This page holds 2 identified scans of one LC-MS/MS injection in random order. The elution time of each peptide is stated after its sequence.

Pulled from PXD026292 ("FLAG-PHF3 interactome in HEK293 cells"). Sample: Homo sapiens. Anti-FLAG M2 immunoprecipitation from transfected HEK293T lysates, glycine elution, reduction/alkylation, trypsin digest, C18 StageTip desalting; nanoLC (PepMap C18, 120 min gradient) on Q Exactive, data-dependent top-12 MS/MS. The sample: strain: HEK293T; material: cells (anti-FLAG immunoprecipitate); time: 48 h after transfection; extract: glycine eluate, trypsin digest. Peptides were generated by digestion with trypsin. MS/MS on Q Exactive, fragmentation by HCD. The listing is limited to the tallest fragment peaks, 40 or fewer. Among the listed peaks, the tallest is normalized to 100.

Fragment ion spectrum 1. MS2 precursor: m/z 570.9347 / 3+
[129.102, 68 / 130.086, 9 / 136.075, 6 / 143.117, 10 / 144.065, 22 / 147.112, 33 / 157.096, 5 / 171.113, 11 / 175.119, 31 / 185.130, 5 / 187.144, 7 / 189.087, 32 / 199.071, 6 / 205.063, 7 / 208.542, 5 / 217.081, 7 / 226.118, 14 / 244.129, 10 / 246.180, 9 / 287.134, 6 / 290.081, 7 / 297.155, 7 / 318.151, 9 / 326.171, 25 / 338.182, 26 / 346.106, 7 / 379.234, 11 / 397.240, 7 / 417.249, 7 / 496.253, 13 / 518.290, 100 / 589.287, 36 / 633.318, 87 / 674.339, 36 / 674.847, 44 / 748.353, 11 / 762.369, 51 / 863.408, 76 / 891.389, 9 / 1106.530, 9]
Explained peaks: 175.119 is y1 +R, 417.249 is y3 +LE, 518.290 is y4 +T, 633.318 is y5 +N(deam), 863.408 is y7 +TE, 496.253 is y8 2+ +K, 1106.530 is y9 +D, 589.287 is y10 2+ +A, 674.339 is y12 2+ +GI, 217.081 is b2 +DT, 287.134 is y2-NH3, 199.071 is b2-H2O, 346.106 is b3-H2O, 189.087 is a2, 143.117 is int GI-CO, 171.113 is int GI, 185.130 is int IA, 205.063 is int M(ox)G, 244.129 is int DK
Suggested sequence: DTM(ox)GIADKTEN(deam)TLER (confident)
RT (min): 49.8

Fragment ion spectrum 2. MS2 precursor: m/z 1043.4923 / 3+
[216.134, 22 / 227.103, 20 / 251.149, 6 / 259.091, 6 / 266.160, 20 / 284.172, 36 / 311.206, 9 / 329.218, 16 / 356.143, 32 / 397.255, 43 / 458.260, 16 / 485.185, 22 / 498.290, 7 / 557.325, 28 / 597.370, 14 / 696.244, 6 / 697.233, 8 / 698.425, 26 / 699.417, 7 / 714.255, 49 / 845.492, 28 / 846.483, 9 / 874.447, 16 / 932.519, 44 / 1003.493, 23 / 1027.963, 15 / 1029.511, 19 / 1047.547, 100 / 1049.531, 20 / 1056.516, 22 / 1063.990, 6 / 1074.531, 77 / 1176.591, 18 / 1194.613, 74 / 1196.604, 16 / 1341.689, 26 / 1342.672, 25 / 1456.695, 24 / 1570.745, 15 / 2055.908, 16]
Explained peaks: 284.172 is y2 +HK, 397.255 is y3 +L, 597.370 is y5 +TV, 698.425 is y6 +T, 845.492 is y7 +F, 932.519 is y8 +S, 1047.547 is y9 +N(deam), 1194.613 is y10 +F, 1341.689 is y11 +F, 1570.745 is y13 +ND, 1027.963 is y17 2+, 216.134 is b2 +SK, 329.218 is b3 +I, 458.260 is b4 +E, 557.325 is b5 +V, 874.447 is b8 +STE, 1003.493 is b9 +E, 1074.531 is b10 +A, 266.160 is y2-H2O, 311.206 is b3-H2O, 1056.516 is b10-H2O, 227.103 is int PE, 251.149 is int LH, 259.091 is int EE, 356.143 is int PEE, 485.185 is int PEEE, 714.255 is int PEEEND
Suggested sequence: SKIEVSTEEAPEEENDFFN(deam)SFTTVLHK (confident)
RT (min): 129.6